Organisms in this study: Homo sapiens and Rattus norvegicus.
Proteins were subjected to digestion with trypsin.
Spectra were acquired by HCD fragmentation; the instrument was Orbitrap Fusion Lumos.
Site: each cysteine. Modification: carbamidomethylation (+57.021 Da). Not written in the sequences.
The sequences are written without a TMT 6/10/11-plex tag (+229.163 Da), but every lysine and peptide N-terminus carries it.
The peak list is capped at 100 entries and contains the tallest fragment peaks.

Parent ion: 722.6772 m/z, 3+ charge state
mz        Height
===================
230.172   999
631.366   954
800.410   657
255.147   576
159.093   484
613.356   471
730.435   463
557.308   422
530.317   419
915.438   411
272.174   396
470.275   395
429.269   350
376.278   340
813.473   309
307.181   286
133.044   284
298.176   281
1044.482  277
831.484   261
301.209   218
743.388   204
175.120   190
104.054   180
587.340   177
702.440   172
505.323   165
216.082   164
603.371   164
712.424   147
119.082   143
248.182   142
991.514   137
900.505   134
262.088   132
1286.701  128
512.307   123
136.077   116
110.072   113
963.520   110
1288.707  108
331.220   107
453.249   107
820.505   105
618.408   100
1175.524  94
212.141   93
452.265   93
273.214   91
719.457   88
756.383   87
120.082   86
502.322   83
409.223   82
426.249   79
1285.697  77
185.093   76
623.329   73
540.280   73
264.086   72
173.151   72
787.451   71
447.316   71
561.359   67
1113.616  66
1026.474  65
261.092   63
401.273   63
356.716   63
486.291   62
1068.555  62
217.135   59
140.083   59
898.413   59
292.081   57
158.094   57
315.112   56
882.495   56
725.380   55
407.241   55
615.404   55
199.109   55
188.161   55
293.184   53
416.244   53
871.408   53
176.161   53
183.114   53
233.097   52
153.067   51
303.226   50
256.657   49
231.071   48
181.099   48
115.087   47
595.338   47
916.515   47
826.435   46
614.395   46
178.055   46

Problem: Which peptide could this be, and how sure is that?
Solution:
1. AQTTVTCMEN(+0.98)GWSPTPR (0.99)

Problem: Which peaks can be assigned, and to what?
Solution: 175.12 = y1, 272.17 = y2, 470.28 = y4, 557.31 = y5, 743.39 = y6, 800.41 = y7, 915.44 = y8, 1044.48 = y9, 1175.52 = y10, 301.21 = b1, 429.27 = b2, 530.32 = b3, 631.37 = b4, 730.44 = b5, 831.48 = b6, 991.51 = b7, 158.09 = y1-NH3, 255.15 = y2-NH3, 452.27 = y4-H2O, 453.25 = y4-NH3, 540.28 = y5-NH3, 725.38 = y6-H2O, 898.41 = y8-NH3, 1026.47 = y9-H2O, 512.31 = b3-H2O, 613.36 = b4-H2O, 712.42 = b5-H2O, 813.47 = b6-H2O, 273.21 = a1, 401.27 = a2, 502.32 = a3, 603.37 = a4, 702.44 = a5, 963.52 = a7, 181.10 = int. PT-H2O, 185.09 = int. SP, 199.11 = int. PT, 233.10 = int. ME-CO, 261.09 = int. ME, 262.09 = int. TC, 264.09 = int. CM-CO, 292.08 = int. CM, 104.05 = immonium M, 133.04 = immonium C(cam), 159.09 = immonium W, 230.17 = intact tag

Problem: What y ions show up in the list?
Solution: y1, y2, y4, y5, y6, y7, y8, y9 and y10.